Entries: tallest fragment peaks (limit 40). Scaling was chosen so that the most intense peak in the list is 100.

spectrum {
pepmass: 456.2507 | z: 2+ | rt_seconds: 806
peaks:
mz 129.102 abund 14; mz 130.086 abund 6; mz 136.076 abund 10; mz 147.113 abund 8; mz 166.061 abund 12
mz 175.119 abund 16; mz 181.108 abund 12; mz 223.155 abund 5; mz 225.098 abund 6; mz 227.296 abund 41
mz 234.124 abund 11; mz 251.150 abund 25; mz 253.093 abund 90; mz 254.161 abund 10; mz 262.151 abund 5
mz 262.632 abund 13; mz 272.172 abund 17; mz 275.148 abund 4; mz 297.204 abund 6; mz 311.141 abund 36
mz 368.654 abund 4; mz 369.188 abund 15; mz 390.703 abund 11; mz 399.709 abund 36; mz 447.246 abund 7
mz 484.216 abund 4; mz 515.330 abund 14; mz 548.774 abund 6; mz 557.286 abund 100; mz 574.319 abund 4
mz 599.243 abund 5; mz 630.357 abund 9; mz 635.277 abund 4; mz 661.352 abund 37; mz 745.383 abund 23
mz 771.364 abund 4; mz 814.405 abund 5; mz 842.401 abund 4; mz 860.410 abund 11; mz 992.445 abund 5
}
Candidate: LHSLDQAK
Posterior probability: 98%
Mods: none
Formula: C39H66N12O13
Monoisotopic mass: 910.4872 Da
Intensity explained: 23%
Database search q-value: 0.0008
From protein: Laminin subunit alpha-5 (LAMA5, O15230)
Protein positions: 2444-2451
Species: Homo sapiens
Cleavage: one end was not made by the enzyme
Order taken from the database: L4-A7
Peak assignments: 147.11 y1; 574.32 y5; 661.35 y6; 399.71 y7++; 251.15 b2; 129.10 y1-H2O; 130.09 y1-NH3; 390.70 y7-H2O++; 223.16 a2; 447.25 prec-H2O++

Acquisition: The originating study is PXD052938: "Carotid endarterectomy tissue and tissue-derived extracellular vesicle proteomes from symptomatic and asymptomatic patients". The sample was sourced from Homo sapiens. Tissue was pulverised and extracted in RIPA buffer. EVs were isolated by collagenase digestion, size exclusion chromatography and density gradient ultracentrifugation. Digestion used the PreOmics iST kit (Lys-C/trypsin). Label-free LC-MS/MS was run on an Orbitrap Exploris 480. The proteins underwent trypsin digestion. Fragmentation was carried out by HCD, with Orbitrap Exploris 480 as the instrument.